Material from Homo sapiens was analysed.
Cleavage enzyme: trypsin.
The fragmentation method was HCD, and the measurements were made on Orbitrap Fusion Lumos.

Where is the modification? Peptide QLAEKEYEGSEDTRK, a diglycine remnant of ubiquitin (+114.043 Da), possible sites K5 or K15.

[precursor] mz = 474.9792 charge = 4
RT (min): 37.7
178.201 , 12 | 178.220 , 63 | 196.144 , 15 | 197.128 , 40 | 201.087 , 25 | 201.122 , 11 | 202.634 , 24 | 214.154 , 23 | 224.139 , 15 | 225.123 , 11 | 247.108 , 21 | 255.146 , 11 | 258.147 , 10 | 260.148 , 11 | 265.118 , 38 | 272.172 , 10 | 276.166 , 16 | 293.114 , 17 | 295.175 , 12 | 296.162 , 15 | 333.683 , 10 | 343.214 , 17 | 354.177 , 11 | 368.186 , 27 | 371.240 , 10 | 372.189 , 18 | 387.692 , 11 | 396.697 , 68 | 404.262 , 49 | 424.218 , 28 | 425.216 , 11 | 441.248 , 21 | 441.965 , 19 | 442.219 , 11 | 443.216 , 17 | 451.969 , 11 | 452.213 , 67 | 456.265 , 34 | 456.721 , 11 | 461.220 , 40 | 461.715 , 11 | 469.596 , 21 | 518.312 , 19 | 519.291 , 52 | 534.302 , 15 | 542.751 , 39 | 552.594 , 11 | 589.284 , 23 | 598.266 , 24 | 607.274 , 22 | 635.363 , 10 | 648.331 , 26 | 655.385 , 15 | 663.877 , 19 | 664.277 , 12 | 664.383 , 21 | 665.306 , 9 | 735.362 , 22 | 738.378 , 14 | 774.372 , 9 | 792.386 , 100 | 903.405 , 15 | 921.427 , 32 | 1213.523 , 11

Result: site K5, QLAEK(+114.04)EYEGSEDTRK. The site that agrees with y7(2+) at 396.697, y4 at 519.291 and y7 at 792.386 is K5 and not K15.

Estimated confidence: very strong, 99%
Annotated peaks:
201.087,int(AE)
202.634,y3(2+)
214.154,a2
224.139,b2-H2O
225.123,b2-NH3
260.148,y4(2+)
265.118,int(EY-CO)
293.114,int(EY)
295.175,b3-H2O
296.162,b3-NH3
333.683,b5-H2O(2+)
354.177,int(EK(+114.04)-H2O)
368.186,y6(2+)
372.189,int(EK(+114.04))
387.692,y7-H2O(2+)
396.697,y7(2+)
404.262,y3
424.218,b4-H2O
452.213,y8-H2O(2+)
461.220,y8(2+)
519.291,y4
542.751,y9(2+)
552.594,y13(3+)
598.266,y10-H2O(2+)
607.274,y10(2+)
648.331,y5
735.362,y6
774.372,y7-H2O
792.386,y7
903.405,y8-H2O
921.427,y8
1213.523,y10